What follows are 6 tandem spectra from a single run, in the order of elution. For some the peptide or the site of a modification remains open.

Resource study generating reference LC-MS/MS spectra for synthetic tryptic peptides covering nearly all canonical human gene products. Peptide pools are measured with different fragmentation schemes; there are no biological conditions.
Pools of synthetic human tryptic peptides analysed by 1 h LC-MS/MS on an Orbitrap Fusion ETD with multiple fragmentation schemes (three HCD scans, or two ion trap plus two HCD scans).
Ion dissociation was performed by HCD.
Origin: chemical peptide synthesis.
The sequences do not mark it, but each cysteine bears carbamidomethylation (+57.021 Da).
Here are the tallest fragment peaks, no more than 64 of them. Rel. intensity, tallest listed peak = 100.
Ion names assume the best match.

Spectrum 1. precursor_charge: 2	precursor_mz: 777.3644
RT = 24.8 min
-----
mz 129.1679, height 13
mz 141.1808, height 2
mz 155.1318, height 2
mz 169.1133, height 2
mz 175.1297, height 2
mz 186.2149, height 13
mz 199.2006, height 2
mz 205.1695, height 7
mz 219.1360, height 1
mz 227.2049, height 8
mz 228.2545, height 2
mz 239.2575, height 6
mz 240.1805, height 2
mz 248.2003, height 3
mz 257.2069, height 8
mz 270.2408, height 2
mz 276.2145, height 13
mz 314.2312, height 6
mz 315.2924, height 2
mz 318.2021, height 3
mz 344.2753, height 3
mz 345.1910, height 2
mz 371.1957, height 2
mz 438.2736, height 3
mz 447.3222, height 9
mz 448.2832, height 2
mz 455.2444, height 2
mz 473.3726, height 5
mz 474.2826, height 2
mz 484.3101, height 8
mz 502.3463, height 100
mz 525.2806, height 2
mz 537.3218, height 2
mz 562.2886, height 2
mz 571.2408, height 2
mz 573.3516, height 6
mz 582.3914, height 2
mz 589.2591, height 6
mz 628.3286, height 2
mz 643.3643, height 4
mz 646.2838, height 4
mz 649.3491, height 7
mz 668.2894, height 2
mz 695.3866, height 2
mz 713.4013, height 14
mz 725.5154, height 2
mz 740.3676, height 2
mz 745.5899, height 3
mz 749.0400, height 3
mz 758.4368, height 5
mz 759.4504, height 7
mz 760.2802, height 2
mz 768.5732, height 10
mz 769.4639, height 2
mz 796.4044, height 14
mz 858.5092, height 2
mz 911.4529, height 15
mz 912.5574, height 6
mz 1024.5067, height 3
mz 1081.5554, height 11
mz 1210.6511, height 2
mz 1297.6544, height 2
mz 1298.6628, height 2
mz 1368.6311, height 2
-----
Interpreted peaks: {"b8-H2O": 740.3676}
Candidate sequences:
1. GKASEGLDFSDTNGR - 60%

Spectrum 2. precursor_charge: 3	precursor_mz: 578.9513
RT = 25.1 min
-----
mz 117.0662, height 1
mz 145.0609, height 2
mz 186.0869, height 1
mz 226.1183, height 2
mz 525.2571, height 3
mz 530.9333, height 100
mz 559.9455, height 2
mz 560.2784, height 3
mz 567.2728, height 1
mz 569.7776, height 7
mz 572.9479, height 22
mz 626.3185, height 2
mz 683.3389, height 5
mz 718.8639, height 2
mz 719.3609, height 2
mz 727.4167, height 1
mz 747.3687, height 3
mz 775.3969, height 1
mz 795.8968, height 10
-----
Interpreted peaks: {"y13+++": 530.9333, "p-H2O+++": 572.9479, "y13++": 795.8968, "y9++": 569.7776, "y11++": 683.3389, "y14+++ isotope": 560.2784, "y12++": 747.3687, "b2": 145.0609, "y10++": 626.3185, "y14+++": 559.9455, "a2": 117.0662}
Candidate sequences:
1. GSPQNLPIEHHFACK - 90%
Formula: C76H115N23O22S | Precursor error: +0.7 ppm

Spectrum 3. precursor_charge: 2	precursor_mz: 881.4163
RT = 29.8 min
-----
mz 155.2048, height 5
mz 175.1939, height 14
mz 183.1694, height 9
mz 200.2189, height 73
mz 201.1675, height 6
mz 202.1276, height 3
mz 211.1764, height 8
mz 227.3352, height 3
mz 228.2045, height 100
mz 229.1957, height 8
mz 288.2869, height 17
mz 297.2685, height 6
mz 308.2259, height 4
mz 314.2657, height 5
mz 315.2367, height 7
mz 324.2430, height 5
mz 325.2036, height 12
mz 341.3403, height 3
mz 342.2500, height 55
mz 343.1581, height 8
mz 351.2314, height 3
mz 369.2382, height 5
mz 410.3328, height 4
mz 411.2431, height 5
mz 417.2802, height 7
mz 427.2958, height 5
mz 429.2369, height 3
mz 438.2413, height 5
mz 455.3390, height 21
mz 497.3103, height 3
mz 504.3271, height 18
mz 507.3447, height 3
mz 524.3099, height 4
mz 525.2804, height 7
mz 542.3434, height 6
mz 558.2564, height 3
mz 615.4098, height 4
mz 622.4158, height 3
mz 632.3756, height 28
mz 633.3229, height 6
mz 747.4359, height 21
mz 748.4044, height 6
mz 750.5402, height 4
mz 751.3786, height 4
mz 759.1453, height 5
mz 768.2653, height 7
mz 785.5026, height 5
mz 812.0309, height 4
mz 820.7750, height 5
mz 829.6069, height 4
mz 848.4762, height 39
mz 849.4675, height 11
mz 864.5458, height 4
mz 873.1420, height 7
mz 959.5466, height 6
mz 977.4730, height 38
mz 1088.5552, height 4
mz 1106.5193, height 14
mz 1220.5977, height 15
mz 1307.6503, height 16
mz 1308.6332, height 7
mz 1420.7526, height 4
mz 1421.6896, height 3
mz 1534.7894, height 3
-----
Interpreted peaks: {"b4-NH3": 438.2413}
Candidate sequences:
1. NLNLSNEETDQSEIR - 60%

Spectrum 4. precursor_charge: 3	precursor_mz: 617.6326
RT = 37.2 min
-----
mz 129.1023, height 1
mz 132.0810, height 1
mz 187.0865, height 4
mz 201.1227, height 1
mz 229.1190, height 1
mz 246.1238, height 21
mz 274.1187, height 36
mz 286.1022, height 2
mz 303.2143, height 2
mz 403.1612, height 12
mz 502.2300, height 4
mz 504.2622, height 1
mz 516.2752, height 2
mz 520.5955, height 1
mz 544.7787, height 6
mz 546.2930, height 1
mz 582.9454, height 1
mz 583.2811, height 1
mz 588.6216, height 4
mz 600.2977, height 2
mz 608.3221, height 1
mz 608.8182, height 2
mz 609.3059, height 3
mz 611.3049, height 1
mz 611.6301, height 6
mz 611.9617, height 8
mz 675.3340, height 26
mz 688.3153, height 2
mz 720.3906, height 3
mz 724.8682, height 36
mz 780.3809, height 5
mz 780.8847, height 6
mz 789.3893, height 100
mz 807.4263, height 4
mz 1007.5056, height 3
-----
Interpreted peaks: {"y13++": 789.3893, "b2": 274.1187, "y12++": 724.8682, "y11++": 675.3340, "a2": 246.1238, "b3": 403.1612, "p-NH3+++": 611.9617, "y9++": 544.7787, "y13-H2O++ isotope": 780.8847, "p-H2O+++": 611.6301, "y13-H2O++": 780.3809, "y14+++": 588.6216, "b4": 502.2300, "y5-NH3": 609.3059, "y2": 303.2143, "internal EV-CO": 201.1227, "internal EV": 229.1190, "y5-H2O": 608.3221}
Candidate sequences:
1. SWEVNFGYIEHGEKR - 90%
Formula: C84H119N23O25 | Precursor error: +0.7 ppm

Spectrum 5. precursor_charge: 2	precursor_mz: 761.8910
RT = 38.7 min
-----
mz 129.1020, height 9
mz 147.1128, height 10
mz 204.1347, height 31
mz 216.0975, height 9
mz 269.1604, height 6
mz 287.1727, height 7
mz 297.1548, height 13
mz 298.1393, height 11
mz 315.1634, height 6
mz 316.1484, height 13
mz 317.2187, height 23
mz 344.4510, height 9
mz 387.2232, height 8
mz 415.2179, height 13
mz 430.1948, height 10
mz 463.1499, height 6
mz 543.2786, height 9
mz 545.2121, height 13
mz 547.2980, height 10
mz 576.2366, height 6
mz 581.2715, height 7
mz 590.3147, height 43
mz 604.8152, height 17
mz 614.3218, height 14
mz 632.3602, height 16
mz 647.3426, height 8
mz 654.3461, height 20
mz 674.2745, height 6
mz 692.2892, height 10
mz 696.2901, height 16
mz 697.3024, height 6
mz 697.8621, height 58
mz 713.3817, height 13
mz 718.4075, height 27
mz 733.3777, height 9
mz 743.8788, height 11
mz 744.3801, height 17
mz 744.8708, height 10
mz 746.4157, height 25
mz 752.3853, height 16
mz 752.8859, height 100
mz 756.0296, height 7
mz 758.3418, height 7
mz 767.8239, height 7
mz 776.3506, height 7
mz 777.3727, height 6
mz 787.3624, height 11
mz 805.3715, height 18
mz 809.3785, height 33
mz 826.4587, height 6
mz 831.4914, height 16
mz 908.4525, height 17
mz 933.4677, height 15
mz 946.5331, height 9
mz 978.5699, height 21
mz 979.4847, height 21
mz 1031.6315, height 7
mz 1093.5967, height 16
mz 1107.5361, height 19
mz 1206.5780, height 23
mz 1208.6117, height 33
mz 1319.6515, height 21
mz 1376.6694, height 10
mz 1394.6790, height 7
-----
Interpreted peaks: {"p-H2O++": 752.8859, "y13++": 697.8621, "y6": 590.3147, "y11": 1208.6117, "y2": 204.1347, "y7": 718.4075, "y3": 317.2187, "b12": 1206.5780, "b13": 1319.6515, "y9": 978.5699, "y12++": 654.3461, "b8": 805.3715, "y11++": 604.8152, "y8": 831.4914, "y10": 1093.5967, "b9": 933.4677, "b4-H2O": 297.1548, "b6": 545.2121, "b8-H2O": 787.3624, "b7": 692.2892, "y10++": 547.2980, "b14": 1376.6694, "y1": 147.1128, "b5": 430.1948, "y14++": 733.3777, "y1-H2O": 129.1020, "b3": 216.0975, "a4": 287.1727, "a8": 777.3727, "b7-H2O": 674.2745, "b4": 315.1634}
Candidate sequences:
1. GASVDDFLKGSELGK - 99%
Formula: C66H107N17O24 | Precursor error: -0.0 ppm

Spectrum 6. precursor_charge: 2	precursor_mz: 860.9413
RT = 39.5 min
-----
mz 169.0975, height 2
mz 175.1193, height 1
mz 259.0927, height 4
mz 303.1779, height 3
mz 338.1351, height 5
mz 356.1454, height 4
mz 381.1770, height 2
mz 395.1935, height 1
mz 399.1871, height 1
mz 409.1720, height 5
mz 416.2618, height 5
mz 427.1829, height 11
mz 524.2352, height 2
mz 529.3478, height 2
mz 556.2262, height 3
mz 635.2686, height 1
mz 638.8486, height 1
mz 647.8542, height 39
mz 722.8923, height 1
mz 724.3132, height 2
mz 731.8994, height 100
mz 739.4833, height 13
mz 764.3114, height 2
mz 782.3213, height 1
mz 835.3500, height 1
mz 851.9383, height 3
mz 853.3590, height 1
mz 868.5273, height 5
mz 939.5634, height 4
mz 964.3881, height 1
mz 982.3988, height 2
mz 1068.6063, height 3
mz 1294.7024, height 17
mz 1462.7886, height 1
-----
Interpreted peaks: {"y13++": 731.8994, "y11++": 647.8542, "y11": 1294.7024, "y6": 739.4833, "b4": 427.1829, "b3-H2O": 338.1351, "b4-H2O": 409.1720, "y3": 416.2618, "y7": 868.5273, "y8": 939.5634, "b2": 259.0927, "b3": 356.1454, "y2": 303.1779, "p-H2O++": 851.9383, "internal PEEAE": 556.2262, "y9": 1068.6063, "b9": 982.3988, "internal PA": 169.0975, "b5": 524.2352, "y4": 529.3478, "b7-H2O": 764.3114, "y1": 175.1193, "b6-H2O": 635.2686, "y13": 1462.7886, "b9-H2O": 964.3881, "b8": 853.3590, "b8-H2O": 835.3500, "y11-H2O++": 638.8486, "b7": 782.3213, "internal EPAP": 395.1935, "a4": 399.1871, "y13-H2O++": 722.8923}
Candidate sequences:
1. EEPAPEEAEPLLLQR - 99%
Formula: C75H121N19O27 | Precursor error: +0.1 ppm